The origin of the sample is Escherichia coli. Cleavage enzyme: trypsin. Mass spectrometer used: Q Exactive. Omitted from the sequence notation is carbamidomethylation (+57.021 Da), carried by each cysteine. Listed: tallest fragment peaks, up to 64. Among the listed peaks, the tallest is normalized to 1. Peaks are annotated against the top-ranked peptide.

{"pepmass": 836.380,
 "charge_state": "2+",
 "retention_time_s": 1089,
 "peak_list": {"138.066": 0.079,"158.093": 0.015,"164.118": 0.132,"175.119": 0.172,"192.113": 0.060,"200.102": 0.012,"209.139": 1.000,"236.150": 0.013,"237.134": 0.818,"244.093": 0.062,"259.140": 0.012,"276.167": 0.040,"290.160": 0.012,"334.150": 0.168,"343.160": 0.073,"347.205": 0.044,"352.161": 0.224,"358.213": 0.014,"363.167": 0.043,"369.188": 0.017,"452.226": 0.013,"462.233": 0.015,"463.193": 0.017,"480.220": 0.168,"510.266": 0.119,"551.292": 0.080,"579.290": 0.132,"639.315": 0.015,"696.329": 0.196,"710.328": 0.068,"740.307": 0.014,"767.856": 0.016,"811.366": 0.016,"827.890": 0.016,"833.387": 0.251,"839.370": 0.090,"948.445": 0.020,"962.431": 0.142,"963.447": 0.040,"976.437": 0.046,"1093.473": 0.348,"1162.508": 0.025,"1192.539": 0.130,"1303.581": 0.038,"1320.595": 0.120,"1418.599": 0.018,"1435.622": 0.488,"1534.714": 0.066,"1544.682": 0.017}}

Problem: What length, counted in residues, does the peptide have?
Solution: 14 residues.

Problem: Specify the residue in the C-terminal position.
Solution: Arginine, symbol R.

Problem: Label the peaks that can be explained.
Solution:
y1+ +R: 175.119
y2+ +T: 276.167
y3+ +A: 347.205
y4+ +Y: 510.266
y5+ +E: 639.315
y6+ +G: 696.329
y7+ +H: 833.387
y8+ +E: 962.431
y9+ +M: 1093.473
y10+ +V: 1192.539
y11+ +Q: 1320.595
y12+ +D: 1435.622
y13+ +V: 1534.714
y13++: 767.856
b2+ +HV: 237.134
b3+ +D: 352.161
b4+ +Q: 480.220
b5+ +V: 579.290
b6+ +M: 710.328
b7+ +E: 839.370
b8+ +H: 976.437
b10+ +GE: 1162.508
y1-NH3+: 158.093
y2-NH3+: 259.140
y11-NH3+: 1303.581
y12-NH3+: 1418.599
b3-H2O+: 334.150
b4-NH3+: 463.193
a2+: 209.139
a4+: 452.226
a5+: 551.292
internal DQ: 244.093
internal VDQ: 343.160

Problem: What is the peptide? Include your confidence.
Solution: HVDQVMEHGEYATR
Chance of being right: 99%

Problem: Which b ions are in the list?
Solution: b2, b3, b4, b5, b6, b7, b8 and b10.

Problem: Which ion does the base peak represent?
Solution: For m/z 209.139, the assignment is a2+: the first 2 residues (HV), charge 1+, minus CO.